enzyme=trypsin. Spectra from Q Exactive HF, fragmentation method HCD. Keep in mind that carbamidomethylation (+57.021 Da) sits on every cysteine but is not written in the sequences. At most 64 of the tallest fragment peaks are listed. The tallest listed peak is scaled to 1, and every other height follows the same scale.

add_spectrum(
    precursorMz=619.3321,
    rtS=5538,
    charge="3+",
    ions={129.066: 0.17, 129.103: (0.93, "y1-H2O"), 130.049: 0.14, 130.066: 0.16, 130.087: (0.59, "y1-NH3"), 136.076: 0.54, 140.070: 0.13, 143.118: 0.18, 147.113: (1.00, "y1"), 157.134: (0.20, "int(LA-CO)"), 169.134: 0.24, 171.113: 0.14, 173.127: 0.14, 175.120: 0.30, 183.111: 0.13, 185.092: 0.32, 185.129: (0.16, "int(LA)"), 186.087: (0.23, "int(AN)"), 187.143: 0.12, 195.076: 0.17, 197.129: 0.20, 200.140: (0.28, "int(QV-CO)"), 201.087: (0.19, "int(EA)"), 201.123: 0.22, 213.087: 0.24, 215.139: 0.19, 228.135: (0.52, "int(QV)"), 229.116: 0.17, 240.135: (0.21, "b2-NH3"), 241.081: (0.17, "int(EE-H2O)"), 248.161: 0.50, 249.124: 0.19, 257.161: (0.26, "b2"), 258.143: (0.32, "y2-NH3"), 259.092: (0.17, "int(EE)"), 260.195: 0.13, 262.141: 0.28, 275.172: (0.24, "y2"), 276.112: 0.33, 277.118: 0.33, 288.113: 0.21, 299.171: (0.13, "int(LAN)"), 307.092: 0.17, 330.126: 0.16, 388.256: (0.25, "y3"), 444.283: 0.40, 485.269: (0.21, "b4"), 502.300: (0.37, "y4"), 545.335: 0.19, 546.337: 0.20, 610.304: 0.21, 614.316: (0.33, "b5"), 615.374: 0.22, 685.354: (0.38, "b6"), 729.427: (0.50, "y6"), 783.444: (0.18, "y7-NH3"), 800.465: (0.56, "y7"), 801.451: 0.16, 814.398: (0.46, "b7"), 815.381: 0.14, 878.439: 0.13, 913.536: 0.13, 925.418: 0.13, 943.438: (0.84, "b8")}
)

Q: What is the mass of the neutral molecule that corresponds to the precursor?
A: With 1.00728 as the proton mass, (m/z − 1.00728) × 3 = 1854.974 Da.

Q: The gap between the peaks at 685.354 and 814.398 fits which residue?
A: The step is 129.044; glutamate (E) has residue mass 129.043 and matches it.

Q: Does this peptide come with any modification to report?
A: Nope.

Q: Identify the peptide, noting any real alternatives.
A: KQVEEAEELANLNLQK [confident, 99%]

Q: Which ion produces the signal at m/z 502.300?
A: Peak m/z 502.300 -> y4: the last 4 residues (NLQK), charge 1+.

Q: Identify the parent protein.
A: Myosin-4 (unc-54, P02566, Caenorhabditis elegans), residues 1889 to 1904.

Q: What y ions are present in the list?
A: y1, y2, y3, y4, y6 and y7.

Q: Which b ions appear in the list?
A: b2, b4, b5, b6, b7 and b8.